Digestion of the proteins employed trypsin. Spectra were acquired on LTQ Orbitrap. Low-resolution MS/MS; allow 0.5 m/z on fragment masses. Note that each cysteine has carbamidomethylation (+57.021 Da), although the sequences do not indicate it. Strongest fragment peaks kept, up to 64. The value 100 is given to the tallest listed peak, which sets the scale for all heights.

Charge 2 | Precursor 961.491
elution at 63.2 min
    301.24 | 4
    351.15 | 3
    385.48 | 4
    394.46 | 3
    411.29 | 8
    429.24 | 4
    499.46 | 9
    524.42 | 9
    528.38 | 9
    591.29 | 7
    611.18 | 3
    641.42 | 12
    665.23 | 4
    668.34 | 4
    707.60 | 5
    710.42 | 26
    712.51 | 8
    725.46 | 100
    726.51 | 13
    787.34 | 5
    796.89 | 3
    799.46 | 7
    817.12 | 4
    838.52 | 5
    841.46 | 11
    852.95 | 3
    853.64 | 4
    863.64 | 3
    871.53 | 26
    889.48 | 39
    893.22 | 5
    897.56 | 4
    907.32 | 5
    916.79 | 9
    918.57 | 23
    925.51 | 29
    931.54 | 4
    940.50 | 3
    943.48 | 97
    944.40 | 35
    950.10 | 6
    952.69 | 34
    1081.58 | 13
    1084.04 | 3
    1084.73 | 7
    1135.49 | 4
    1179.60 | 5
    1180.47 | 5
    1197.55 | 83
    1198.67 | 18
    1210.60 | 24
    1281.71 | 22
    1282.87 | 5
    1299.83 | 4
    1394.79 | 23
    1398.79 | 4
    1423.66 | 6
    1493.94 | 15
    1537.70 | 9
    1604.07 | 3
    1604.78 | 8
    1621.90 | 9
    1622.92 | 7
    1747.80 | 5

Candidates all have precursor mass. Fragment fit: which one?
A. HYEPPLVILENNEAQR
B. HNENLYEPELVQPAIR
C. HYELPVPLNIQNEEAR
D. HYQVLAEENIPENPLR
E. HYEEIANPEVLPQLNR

D fits best.

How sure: 0.99
Marked peaks:
b2+: 301.24
y3+: 385.48
b3-H2O+: 411.29
b3+: 429.24
y4+: 499.46
b4+: 528.38
b5+: 641.42
b6+: 712.51
y6+: 725.46
y6+ M+1: 726.51
y7+: 838.52
b7+: 841.46
y15++: 893.22
y9+: 1081.58
b9+: 1084.73
b10-H2O+: 1179.60
b10-NH3+: 1180.47
b10+: 1197.55
b10+ M+1: 1198.67
y10+: 1210.60
y11+: 1281.71
y11+ M+1: 1282.87
y12+: 1394.79
b12+: 1423.66
y13+: 1493.94
b13+: 1537.70
y14-H2O+: 1604.07
y14-NH3+: 1604.78
y14+: 1621.90
y14+ M+1: 1622.92
b15+: 1747.80